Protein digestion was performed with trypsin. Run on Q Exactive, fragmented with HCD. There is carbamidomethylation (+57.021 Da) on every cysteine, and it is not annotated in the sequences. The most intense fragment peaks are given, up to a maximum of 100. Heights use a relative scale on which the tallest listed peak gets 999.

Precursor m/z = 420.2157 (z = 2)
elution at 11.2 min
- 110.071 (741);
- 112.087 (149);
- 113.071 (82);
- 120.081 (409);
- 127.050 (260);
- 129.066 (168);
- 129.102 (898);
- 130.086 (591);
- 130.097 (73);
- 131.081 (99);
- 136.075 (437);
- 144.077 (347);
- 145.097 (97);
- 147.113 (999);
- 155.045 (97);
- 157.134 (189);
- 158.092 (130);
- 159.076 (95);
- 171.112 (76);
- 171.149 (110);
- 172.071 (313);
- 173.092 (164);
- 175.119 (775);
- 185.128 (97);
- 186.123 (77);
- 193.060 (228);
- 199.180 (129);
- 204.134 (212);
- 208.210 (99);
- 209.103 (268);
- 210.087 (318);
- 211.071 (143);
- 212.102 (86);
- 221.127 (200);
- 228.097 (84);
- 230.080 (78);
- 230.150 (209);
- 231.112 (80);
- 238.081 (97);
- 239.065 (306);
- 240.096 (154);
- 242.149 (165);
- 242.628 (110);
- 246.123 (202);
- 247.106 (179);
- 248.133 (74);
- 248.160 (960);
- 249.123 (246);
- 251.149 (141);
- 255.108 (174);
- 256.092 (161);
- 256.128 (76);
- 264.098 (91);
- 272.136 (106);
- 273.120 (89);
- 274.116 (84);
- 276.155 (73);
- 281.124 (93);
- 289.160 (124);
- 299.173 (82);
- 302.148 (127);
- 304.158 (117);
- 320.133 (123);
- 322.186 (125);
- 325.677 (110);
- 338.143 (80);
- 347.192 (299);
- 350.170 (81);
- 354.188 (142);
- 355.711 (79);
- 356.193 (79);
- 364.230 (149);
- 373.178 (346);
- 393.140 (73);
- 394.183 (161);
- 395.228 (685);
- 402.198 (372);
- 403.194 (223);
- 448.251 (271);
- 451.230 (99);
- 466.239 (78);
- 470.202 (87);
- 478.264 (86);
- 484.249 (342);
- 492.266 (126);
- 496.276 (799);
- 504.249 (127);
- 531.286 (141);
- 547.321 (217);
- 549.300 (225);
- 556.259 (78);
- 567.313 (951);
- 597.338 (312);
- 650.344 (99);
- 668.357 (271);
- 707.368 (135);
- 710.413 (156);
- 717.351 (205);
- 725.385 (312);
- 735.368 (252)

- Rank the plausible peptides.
  NGTATFTK [0.99]

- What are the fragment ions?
  147.113,y1
248.160,y2
567.313,y5
129.102,y1-H2O
496.276,y4
395.228,y3
130.086,y1-NH3
120.081,F immonium
144.077,a2
172.071,b2
725.385,y7
668.357,y6
549.300,y5-H2O
230.150,y2-H2O
255.108,b3-H2O
256.092,b3-NH3
354.188,y7-H2O^2
707.368,y7-H2O
325.677,y6-H2O^2
650.344,y6-H2O
155.045,b2-NH3
273.120,b3
478.264,y4-H2O
350.170,int(TFT)

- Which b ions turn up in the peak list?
  b2 and b3.